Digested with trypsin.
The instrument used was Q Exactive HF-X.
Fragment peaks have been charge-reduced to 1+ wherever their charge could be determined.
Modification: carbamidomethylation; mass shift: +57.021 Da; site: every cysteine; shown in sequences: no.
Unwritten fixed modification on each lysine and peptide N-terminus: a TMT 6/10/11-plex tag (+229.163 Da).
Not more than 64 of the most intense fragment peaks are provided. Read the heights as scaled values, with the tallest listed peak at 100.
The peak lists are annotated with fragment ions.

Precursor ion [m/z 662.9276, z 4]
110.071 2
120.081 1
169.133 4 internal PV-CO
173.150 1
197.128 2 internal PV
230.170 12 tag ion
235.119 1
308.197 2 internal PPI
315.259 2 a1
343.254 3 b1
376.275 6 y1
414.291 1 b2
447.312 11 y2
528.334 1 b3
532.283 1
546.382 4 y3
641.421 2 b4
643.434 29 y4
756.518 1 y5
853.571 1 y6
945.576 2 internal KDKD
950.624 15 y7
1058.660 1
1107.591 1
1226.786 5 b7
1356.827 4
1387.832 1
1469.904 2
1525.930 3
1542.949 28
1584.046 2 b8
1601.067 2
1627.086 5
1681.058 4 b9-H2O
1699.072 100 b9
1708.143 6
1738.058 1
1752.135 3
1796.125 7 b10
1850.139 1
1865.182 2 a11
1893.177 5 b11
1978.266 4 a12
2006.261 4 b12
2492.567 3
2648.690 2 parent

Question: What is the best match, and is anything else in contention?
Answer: IANILKDKDPPIPVAK
ID confidence: high